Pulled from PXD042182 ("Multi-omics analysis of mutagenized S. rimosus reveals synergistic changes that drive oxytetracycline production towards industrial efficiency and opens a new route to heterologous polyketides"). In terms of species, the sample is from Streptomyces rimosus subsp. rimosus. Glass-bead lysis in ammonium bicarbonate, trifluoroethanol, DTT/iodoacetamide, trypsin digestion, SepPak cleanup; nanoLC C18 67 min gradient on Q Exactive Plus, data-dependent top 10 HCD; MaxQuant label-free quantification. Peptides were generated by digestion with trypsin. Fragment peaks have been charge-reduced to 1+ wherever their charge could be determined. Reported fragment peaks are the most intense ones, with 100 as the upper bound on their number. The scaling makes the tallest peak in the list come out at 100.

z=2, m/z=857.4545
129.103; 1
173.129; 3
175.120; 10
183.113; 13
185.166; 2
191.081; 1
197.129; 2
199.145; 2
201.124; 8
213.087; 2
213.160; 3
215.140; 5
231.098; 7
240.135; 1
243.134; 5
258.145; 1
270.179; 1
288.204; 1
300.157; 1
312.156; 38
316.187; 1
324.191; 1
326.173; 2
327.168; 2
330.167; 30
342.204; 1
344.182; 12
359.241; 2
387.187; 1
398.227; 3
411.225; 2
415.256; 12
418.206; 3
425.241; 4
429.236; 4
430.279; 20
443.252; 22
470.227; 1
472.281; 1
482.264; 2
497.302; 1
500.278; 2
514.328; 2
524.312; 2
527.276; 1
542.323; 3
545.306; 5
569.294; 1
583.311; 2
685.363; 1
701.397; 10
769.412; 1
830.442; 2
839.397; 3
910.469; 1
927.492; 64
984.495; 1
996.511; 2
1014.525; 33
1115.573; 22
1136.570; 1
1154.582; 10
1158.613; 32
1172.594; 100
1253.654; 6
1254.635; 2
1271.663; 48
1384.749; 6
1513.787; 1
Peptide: VTEIVGTSPEGVDAAIR
Probability correct: 99%
Molecular formula: C73H124N20O27
Calculated monoisotopic mass: 1712.8945 Da
Mass error: -0.0 ppm
Bonds covered: 14 of 16
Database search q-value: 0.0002
Organism: Streptomyces rimosus
Order not shown by the fragments: V1-T2, G11-V12
What each peak is: a2 = 173.129, y1 = 175.120, b2-H2O = 183.113, internal IV-CO = 185.166, b2 = 201.124, internal TE-H2O = 213.087, internal IV = 213.160, internal EI-CO = 215.140, internal TE = 231.098, internal VGT-H2O = 240.135, internal EI = 243.134, internal VGT = 258.145, y2 = 288.204, b3-H2O = 312.156, internal EIV-H2O = 324.191, internal TEI-H2O = 326.173, b3 = 330.167, internal EIV = 342.204, internal TEI = 344.182, y3 = 359.241, a4 = 415.256, b4-H2O = 425.241, y4 = 430.279, b4 = 443.252, a5 = 514.328, b5-H2O = 524.312, b5 = 542.323, y5 = 545.306, y7 = 701.397, b8-H2O = 769.412, y8 = 830.442, y9-NH3 = 910.469, y9 = 927.492, y10-H2O = 996.511, y10 = 1014.525, y11 = 1115.573, y12-H2O = 1154.582, y12 = 1172.594, y13-H2O = 1253.654, y13-NH3 = 1254.635, y13 = 1271.663, y14 = 1384.749, y15 = 1513.787